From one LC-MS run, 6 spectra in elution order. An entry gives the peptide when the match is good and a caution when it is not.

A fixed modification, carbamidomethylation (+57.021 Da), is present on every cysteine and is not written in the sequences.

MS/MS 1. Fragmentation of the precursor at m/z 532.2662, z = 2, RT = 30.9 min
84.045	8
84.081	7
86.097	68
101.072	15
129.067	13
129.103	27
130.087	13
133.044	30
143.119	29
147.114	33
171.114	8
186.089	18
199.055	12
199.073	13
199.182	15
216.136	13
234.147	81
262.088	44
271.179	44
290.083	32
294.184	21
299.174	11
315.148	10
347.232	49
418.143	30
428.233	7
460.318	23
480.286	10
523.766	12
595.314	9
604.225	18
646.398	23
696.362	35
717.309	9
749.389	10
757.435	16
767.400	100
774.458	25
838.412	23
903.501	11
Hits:
#1 CEQWIISK (99%)
Ion assignments: 84.045 is immonium E-H2O; 84.081 is immonium K-NH3; 86.097 is immonium L/I; 101.072 is immonium Q; 129.103 is y1-H2O+; 130.087 is y1-NH3+; 133.044 is a1+; 147.114 is y1+; 216.136 is y2-H2O+; 234.147 is y2+; 262.088 is a2+; 290.083 is b2+; 315.148 is internal QW; 347.232 is y3+; 418.143 is b3+; 428.233 is internal QWI; 460.318 is y4+; 604.225 is b4+; 646.398 is y5+; 717.309 is b5+; 757.435 is y6-NH3+; 774.458 is y6+; 903.501 is y7+

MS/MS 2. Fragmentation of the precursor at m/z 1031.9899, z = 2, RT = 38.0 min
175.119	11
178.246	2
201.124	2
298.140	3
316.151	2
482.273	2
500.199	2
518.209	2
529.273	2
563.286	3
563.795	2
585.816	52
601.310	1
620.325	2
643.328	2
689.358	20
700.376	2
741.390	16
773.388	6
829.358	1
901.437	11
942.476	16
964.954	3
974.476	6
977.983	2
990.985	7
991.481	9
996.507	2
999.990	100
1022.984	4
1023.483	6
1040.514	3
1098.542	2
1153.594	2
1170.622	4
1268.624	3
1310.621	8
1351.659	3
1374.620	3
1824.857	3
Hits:
#1 DSISDLM(+15.99)DIRPDTANVER (99%)
Ion assignments: 175.119 is y1+; 201.124 is internal SI; 298.140 is b3-H2O+; 316.151 is b3+; 482.273 is internal DIRP; 500.199 is b5-H2O+; 518.209 is b5+; 529.273 is y9++; 585.816 is y10++; 643.328 is y11++; 689.358 is y6+; 741.390 is y13-CH4SO++; 773.388 is y13++; 829.358 is b8-CH4SO+; 901.437 is y8+; 942.476 is y17-CH4SO++; 974.476 is y17++; 999.990 is precursor-CH4SO++; 1022.984 is precursor-H2O++; 1023.483 is precursor-NH3++; 1040.514 is y9-NH3+; 1098.542 is b10-CH4SO+; 1153.594 is y10-NH3+; 1170.622 is y10+; 1268.624 is y11-NH3+; 1310.621 is b12-CH4SO+; 1374.620 is b12+; 1824.857 is b17-CH4SO+

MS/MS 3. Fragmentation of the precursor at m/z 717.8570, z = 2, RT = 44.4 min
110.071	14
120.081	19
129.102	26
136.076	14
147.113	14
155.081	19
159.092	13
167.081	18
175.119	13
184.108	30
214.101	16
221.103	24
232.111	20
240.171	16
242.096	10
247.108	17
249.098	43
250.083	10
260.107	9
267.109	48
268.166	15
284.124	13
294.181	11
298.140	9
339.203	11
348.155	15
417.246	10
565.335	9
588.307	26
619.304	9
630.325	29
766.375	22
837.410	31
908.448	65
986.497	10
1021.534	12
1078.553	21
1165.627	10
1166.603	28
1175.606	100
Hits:
#1 QMPGIAAFSDELR (99%)
Ion assignments: 120.081 is immonium F; 155.081 is internal PG; 175.119 is y1+; 232.111 is a2+; 242.096 is b2-H2O+; 260.107 is b2+; 268.166 is internal PGI; 339.203 is internal PGIA; 417.246 is y3+; 588.307 is y11++; 619.304 is y5+; 766.375 is y6+; 837.410 is y7+; 908.448 is y8+; 1021.534 is y9+; 1078.553 is y10+; 1175.606 is y11+

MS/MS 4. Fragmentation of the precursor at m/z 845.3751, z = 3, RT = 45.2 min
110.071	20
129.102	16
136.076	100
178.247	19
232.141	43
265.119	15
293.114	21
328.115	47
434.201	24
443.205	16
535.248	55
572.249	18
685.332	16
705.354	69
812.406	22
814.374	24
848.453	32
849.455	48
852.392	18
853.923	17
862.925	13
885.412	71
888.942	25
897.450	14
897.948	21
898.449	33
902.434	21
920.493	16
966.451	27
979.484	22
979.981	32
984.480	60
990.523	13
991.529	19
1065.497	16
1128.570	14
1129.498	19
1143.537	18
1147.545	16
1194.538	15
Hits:
#1 GFHTELEAVYEEYNM(+15.99)GLTSDGR (99%)
Ion assignments: 110.071 is immonium H; 136.076 is immonium Y; 232.141 is y2+; 265.119 is internal YE-CO; 293.114 is internal YE; 434.201 is y4+; 443.205 is b4+; 535.248 is y5+; 572.249 is b5+; 685.332 is b6+; 705.354 is y7+; 814.374 is b7+; 852.392 is y8+; 885.412 is b8+; 902.434 is y9-CH4SO+; 984.480 is b9+; 1065.497 is y10-CH4SO+; 1129.498 is y10+; 1147.545 is b10+; 1194.538 is y11-CH4SO+

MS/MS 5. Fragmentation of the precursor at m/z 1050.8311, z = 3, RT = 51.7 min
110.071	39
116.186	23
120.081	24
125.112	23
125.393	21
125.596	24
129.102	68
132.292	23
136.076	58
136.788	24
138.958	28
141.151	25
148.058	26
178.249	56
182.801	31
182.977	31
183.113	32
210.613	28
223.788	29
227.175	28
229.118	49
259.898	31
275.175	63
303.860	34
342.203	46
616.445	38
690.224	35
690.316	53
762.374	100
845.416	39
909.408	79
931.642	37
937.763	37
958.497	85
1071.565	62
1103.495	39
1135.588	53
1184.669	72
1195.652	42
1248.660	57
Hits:
#1 EYHLFSYYGAEDAENIIILM(+15.99)GSATEAAR (60%)
Ion assignments: 110.071 is immonium H; 120.081 is immonium F; 136.076 is immonium Y; 690.316 is b5+; 762.374 is y8+; 845.416 is y9-CH4SO+; 909.408 is y9+; 958.497 is y10-CH4SO+; 1103.495 is b8+; 1135.588 is y11+; 1184.669 is y12-CH4SO+; 1248.660 is y12+

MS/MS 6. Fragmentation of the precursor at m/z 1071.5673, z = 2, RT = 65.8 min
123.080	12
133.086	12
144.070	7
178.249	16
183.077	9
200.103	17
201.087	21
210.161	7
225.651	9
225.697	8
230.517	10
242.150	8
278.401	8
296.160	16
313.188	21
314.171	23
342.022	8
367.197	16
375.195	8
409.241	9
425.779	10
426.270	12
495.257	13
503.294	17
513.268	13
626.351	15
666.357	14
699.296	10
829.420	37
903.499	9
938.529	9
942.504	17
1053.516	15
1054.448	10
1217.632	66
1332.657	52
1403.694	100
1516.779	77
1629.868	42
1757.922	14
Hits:
#1 EALAQLLADFQIYYTNLR (99%)
Ion assignments: 183.077 is b2-H2O+; 200.103 is internal AQ; 201.087 is b2+; 242.150 is internal QL; 296.160 is b3-H2O+; 313.188 is internal LAQ; 314.171 is b3+; 367.197 is b4-H2O+; 426.270 is internal LAQL; 495.257 is b5-H2O+; 503.294 is y4+; 513.268 is b5+; 626.351 is b6+; 666.357 is y5+; 829.420 is y6+; 942.504 is y7+; 1217.632 is y9+; 1332.657 is y10+; 1403.694 is y11+; 1516.779 is y12+; 1629.868 is y13+; 1757.922 is y14+

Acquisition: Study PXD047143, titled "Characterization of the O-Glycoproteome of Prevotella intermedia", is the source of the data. The sample was sourced from Prevotella intermedia ATCC 25611 = DSM 20706. Sample conditions: strain: ATCC 25611. The protein sample was treated with trypsin for digestion. Spectrometer: Orbitrap Fusion Lumos.